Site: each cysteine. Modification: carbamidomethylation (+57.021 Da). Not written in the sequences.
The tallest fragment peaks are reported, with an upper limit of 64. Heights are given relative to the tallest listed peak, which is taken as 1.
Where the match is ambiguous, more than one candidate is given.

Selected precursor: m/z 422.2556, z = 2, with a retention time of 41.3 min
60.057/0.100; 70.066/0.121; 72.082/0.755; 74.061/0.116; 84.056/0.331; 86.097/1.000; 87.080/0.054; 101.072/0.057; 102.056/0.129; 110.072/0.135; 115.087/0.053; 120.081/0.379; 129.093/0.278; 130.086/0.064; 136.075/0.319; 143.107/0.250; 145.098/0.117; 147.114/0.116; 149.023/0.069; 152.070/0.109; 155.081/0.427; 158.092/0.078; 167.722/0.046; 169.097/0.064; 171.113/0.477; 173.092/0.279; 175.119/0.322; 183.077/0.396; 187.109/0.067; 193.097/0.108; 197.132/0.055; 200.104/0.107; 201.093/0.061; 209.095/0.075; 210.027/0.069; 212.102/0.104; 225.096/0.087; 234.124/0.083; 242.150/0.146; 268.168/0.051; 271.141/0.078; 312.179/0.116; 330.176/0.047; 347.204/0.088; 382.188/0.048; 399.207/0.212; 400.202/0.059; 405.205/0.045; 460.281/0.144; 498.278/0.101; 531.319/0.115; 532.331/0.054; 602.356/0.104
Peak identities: 86.10 -> immonium L/I | 171.11 -> b2+ | 175.12 -> y1+ | 242.15 -> b3+ | 460.28 -> y4+ | 74.06 -> immonium T | 531.32 -> y5+ | 200.10 -> internal GAA | 602.36 -> y6+ | 347.20 -> y3+ | 271.14 -> internal GAAA | 158.09 -> y1-NH3+ | 330.18 -> y3-NH3+
Likeliest peptide: IGAAAITAR (prob. 0.99)
Modifications: none; Theoretical neutral mass: 842.4974 Da; Share of listed intensity explained: 32%; Bonds covered: 6 of 8; Taxon: Streptococcus pneumoniae

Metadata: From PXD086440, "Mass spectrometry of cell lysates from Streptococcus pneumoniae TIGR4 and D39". The study's record names Streptococcus pneumoniae TIGR4 and Streptococcus pneumoniae D39. Sample conditions: strain: TIGR4; genotype: wild type; material: cell lysate; extract: size-exclusion fractions 4-5, >10 kDa, SDS-PAGE band. Protease used: trypsin. The instrument in this experiment was Q Exactive HF.